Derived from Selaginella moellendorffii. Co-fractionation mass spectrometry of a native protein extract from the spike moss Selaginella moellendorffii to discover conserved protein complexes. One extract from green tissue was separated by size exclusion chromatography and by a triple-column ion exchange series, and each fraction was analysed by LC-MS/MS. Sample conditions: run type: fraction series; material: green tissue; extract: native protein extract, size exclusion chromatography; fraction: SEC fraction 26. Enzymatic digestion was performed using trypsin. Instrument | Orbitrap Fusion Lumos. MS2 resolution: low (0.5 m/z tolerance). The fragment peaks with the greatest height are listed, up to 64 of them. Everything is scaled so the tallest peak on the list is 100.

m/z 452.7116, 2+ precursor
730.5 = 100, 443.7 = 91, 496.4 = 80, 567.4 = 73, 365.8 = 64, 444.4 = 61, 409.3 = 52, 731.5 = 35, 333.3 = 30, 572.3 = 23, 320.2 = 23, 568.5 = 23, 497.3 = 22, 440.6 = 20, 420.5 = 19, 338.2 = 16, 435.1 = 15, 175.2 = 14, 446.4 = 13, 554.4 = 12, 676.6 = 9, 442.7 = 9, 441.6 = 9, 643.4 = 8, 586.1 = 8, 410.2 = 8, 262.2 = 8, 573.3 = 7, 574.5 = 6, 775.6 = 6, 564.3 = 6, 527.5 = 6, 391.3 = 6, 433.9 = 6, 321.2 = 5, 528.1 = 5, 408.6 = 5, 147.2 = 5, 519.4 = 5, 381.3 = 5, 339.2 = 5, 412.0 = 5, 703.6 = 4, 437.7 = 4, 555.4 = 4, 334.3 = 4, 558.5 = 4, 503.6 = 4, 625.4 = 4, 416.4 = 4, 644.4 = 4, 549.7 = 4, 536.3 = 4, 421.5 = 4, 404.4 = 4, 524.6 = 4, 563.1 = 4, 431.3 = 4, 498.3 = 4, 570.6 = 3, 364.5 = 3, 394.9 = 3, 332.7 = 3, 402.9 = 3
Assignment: SSYAYASR [almost certain]
Theoretical neutral mass: 903.4086 Da
Error: +0.0 ppm
Stretches of unproven order: S7-R8
Peaks accounted for:
730.5 = 100 (y6), 443.7 = 91 (p-H2O(2+)), 496.4 = 80 (y4), 567.4 = 73 (y5), 365.8 = 64 (y6(2+)), 444.4 = 61 (none), 409.3 = 52 (b4), 731.5 = 35 (y6 M+1), 333.3 = 30 (y3), 572.3 = 23 (b5), 320.2 = 23 (b3-H2O), 568.5 = 23 (y5 M+1), 497.3 = 22 (y4 M+1), 440.6 = 20 (none), 420.5 = 19 (none), 338.2 = 16 (b3), 435.1 = 15 (none), 175.2 = 14 (b2 or y1), 446.4 = 13 (none), 554.4 = 12 (b5-H2O), 676.6 = 9 (none), 442.7 = 9 (none), 441.6 = 9 (none), 643.4 = 8 (b6), 586.1 = 8 (none), 410.2 = 8 (b4 M+1), 262.2 = 8 (none), 573.3 = 7 (b5 M+1), 574.5 = 6 (none), 775.6 = 6 (none), 564.3 = 6 (none), 527.5 = 6 (none), 391.3 = 6 (b4-H2O), 433.9 = 6 (none), 321.2 = 5 (none), 528.1 = 5 (none), 408.6 = 5 (none), 147.2 = 5 (a2), 519.4 = 5 (none), 381.3 = 5 (a4), 339.2 = 5 (none), 412.0 = 5 (none), 703.6 = 4 (none), 437.7 = 4 (none), 555.4 = 4 (b5-H2O M+1), 334.3 = 4 (none), 558.5 = 4 (none), 503.6 = 4 (none), 625.4 = 4 (b6-H2O), 416.4 = 4 (none), 644.4 = 4 (b6 M+1), 549.7 = 4 (none), 536.3 = 4 (none), 421.5 = 4 (none), 404.4 = 4 (none), 524.6 = 4 (none), 563.1 = 4 (none), 431.3 = 4 (none), 498.3 = 4 (none), 570.6 = 3 (none), 364.5 = 3 (none), 394.9 = 3 (none), 332.7 = 3 (none), 402.9 = 3 (none)